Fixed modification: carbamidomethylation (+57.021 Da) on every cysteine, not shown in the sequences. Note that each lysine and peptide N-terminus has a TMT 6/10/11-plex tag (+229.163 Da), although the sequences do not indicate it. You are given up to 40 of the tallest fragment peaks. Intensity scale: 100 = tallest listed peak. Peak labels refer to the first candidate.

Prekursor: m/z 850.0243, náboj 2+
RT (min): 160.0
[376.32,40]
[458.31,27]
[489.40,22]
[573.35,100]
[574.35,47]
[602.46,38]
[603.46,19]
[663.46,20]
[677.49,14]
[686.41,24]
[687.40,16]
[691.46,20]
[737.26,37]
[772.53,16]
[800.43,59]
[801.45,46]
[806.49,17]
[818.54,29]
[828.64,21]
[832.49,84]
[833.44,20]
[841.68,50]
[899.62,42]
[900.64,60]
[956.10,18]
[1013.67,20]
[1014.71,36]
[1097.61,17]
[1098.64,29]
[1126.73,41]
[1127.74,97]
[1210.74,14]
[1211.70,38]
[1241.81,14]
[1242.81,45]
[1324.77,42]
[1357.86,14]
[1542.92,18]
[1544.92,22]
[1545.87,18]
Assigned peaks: 376.32 y1; 489.40 y2; 602.46 y3; 899.62 y6; 1013.67 y7; 1126.73 y8; 1241.81 y9; 458.31 b2; 573.35 b3; 686.41 b4; 800.43 b5; 1097.61 b8; 1210.74 b9; 574.35 b3 M+1; 603.46 y3 M+1
Possible sequences:
1. LDDINPTVLIK (prob. 99%)
Calculated mass: 1698.0333 Da
Precursor mass error: +0.4 ppm
Intensity explained: 39%
Protein match: Prostaglandin G/H synthase 2 (Ptgs2, Q05769)
Residues: 588-598
Taxon: Mus musculus

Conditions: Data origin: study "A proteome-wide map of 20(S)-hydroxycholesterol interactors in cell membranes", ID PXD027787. The sample originates from Mus musculus. Conditions of this sample: strain: NIH3T3; material: cell lysate; extract: biotinylated 20(S)-hydroxycholesterol probe pulldown; method: TMT6plex labelling, real-time search. The peptides come from proteins digested with trypsin. Fragmented using CID. MS2 resolution: low (0.5 m/z tolerance).